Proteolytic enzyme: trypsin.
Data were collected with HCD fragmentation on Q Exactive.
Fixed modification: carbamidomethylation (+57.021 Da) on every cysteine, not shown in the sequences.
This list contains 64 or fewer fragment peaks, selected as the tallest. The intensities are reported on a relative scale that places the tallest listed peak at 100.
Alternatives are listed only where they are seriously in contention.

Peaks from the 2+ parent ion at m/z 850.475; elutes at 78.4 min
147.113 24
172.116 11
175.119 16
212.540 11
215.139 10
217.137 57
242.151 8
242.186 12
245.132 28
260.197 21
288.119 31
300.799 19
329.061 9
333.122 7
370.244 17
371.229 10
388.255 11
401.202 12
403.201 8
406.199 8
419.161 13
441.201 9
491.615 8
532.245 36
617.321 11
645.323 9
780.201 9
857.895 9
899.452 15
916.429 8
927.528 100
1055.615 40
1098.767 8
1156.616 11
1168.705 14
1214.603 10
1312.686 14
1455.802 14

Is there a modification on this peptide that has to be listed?
No, nothing to report.

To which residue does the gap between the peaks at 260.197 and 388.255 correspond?
The peaks are 128.058 apart, matching glutamine (Q) with residue mass 128.059.

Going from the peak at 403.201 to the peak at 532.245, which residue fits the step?
Gap: 129.044 | Match: glutamate (E) | Residue mass: 129.043

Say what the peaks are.
927.528	y9
217.137	a2
1055.615	y10
532.245	b5
288.119	internal-TGE
245.132	b2
147.113	y1
260.197	y2
370.244	y3-H2O
1312.686	b13
1168.705	y11
401.202	internal-ITGE
242.186	y2-H2O
388.255	y3
215.139	internal-IT
371.229	y3-NH3
645.323	b6
403.201	b4
242.151	internal-QL

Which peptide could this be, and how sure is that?
MITGEIKPSAGQVQLK (99%)